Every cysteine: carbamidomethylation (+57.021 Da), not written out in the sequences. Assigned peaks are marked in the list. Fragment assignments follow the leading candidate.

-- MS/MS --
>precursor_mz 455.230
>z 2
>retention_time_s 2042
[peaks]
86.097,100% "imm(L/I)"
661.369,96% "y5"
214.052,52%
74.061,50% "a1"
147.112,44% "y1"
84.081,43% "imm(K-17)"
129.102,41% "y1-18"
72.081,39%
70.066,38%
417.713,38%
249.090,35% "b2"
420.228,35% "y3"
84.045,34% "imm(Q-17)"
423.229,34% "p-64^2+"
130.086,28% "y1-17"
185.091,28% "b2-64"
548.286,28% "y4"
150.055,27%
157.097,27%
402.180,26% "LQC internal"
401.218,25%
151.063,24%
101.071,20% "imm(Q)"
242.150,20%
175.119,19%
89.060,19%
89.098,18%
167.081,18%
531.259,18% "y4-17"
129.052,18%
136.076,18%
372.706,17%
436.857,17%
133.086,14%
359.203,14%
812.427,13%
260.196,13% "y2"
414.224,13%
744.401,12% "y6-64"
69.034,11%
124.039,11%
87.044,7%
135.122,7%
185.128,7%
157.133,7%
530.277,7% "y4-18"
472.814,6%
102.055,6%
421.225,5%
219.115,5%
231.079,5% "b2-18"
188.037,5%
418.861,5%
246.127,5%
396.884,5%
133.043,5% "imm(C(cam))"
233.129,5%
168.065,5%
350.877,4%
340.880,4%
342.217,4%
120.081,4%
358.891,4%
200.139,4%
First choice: TM[Oxidation]LQCLK
Probability: 0.99
PTMs: oxidation on M2
Chemical formula: C37H68N10O12S2
Calculated monoisotopic mass: 908.4460 Da
Intensity explained: 53%
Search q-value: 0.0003
Species: Mus musculus
Neutral mass: 908.445 Da
Order taken from the database: T1-M2

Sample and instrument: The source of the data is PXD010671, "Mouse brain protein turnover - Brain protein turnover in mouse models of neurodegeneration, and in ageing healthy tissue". This one is from Mus musculus. Conditions of this sample: medium: heavy lysine (13C6-lysine) diet. Enzyme used for proteolysis: trypsin. Run on Q Exactive, fragmented with HCD.